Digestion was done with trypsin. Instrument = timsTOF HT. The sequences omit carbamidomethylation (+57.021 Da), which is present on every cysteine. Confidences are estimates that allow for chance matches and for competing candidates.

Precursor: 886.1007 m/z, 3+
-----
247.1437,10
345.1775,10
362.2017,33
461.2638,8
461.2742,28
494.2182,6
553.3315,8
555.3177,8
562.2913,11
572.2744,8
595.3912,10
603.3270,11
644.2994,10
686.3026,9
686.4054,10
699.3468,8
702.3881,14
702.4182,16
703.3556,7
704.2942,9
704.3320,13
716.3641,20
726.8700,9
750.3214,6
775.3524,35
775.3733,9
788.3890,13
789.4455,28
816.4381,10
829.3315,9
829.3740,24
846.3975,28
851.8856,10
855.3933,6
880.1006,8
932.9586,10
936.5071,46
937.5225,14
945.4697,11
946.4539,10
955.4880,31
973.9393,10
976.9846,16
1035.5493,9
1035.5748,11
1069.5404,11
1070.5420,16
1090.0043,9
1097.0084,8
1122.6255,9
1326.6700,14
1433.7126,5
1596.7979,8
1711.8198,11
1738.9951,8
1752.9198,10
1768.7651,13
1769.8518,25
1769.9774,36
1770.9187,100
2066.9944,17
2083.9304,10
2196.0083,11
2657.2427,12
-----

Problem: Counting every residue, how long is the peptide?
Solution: 26 residues long.

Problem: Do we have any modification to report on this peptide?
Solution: No.

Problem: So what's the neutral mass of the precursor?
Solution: 2655.280 Da = 3 × (m/z − 1.00728).

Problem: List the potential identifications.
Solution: {"FVEDVNAAVDGSTDGGSVFSQLVQSK": "99%"}

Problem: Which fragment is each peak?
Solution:
- y8, 936.5071
- b7, 775.3524
- y3, 362.2017
- y7, 789.4455
- b8, 846.3975
- y4, 461.2742
- b8-NH3, 829.3740
- y21, 2066.9944
- y20^2, 976.9846
- y6, 702.4182
- b6, 704.3320
- b9, 945.4697
- b22, 2196.0083
- y17, 1711.8198
- y9, 1035.5748
- y3-NH3, 345.1775
- b2, 247.1437
- y19-NH3^2, 932.9586
- b6-H2O, 686.3026
- y10, 1122.6255
- y14^2, 726.8700
- precursor-H2O^3, 880.1006
- b5-H2O, 572.2744
- y16, 1596.7979

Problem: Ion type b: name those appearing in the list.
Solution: b2, b6, b7, b8, b9 and b22.

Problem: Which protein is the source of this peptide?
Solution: Capsid and scaffold protein (A0A6M4B771, Pseudomonas phage), residues 319 to 344.

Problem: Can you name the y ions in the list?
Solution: y3, y4, y6, y7, y8, y9, y10, y14, y16, y17, y20 and y21.